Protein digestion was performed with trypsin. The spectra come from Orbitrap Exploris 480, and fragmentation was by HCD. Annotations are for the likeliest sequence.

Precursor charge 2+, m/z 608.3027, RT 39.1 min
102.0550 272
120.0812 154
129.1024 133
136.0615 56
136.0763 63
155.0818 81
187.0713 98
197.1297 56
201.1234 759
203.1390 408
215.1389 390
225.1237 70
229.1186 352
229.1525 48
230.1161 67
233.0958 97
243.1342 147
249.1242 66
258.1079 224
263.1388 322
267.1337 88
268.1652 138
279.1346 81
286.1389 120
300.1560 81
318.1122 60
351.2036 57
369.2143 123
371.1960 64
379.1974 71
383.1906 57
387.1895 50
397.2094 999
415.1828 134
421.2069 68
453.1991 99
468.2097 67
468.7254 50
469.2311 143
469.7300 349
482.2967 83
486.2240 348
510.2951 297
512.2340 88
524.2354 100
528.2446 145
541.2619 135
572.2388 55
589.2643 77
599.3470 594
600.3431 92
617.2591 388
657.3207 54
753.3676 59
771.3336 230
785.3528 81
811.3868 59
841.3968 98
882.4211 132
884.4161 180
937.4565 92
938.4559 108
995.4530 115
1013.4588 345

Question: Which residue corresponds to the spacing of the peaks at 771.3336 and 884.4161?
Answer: gap=113.0825; residue=leucine or isoleucine (L/I); residue mass=113.0841

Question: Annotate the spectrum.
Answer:
y2 +IA 203.1390
y6 599.3470
b2 +DL 229.1186
b3 +G 286.1389
b4 +E 415.1828
b5 +A 486.2240
b6 +M 617.2591
b8 +PG 771.3336
b9 +L 884.4161
b10 +E 1013.4588
b5-18 468.2097
b10-18 995.4530
a2 201.1234
a4 387.1895
a6 589.2643
int. GEA 258.1079
int. PGL 268.1652
int. LGE 300.1560
int. PGLE 397.2094
int. PGLEI 510.2951
imm(E) 102.0550

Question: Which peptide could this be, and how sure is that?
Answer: {"DLGEAMPGLEIA": "99%"}

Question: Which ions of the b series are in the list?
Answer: b2, b3, b4, b5, b6, b8, b9 and b10.

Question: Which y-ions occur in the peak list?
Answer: y2 and y6.

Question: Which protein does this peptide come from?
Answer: Pyridoxal 5'-phosphate synthase subunit PdxS (pdxS, A0A6N7IUA0, Desulfofundulus thermobenzoicus), residues 270 to 281; number of other genes with the same peptide: 1.

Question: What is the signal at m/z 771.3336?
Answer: mz=771.3336; ion=b8; description=the first 8 residues (DLGEAMPG), charge 1+